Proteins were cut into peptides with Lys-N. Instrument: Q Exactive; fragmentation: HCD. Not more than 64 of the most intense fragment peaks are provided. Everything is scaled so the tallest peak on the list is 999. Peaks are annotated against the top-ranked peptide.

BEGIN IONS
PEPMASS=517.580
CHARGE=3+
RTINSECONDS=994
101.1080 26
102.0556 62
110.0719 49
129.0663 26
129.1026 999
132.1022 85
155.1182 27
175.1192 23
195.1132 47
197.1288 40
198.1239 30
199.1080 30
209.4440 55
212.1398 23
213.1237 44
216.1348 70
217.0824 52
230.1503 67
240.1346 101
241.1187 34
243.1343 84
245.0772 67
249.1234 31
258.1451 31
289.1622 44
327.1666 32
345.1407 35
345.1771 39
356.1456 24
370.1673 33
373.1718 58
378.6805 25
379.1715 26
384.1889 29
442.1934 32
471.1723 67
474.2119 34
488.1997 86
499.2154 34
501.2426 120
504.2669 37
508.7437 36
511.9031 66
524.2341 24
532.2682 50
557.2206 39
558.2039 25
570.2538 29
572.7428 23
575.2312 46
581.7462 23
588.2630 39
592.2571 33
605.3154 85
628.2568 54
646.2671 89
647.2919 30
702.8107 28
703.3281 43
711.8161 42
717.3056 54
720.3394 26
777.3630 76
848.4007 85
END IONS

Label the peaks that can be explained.
240.1346: b2-H2O, 488.1997: b4, 848.4007: y8, 132.1022: y1, 605.3154: y5, 243.1343: y2-H2O, 777.3630: y7, 230.1503: a2, 471.1723: b4-NH3, 511.9031: precursor-NH3+++, 102.0556: E immonium, 373.1718: b3, 532.2682: y10++, 575.2312: b5, 703.3281: b6, 711.8161: y13++, 345.1771: a3, 557.2206: b5-H2O, 504.2669: y4, 345.1407: AGDT internal, 241.1187: b2-NH3, 258.1451: b2, 647.2919: y12++, 702.8107: y13-H2O++, 720.3394: y6, 101.1080: a1, 379.1715: b7-NH3++, 558.2039: b5-NH3, 378.6805: b7-H2O++, 356.1456: b3-NH3, 524.2341: b10++

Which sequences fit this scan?
KEDDSKAGDTKDEL
How sure: 99%

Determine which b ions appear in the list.
b2, b3, b4, b5, b6 and b10.

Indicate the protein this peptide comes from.
Calreticulin (BOX15_Mlig013267g2, A0A267GGU3), residues 392 to 405; the same sequence is also encoded elsewhere (other genes: 2).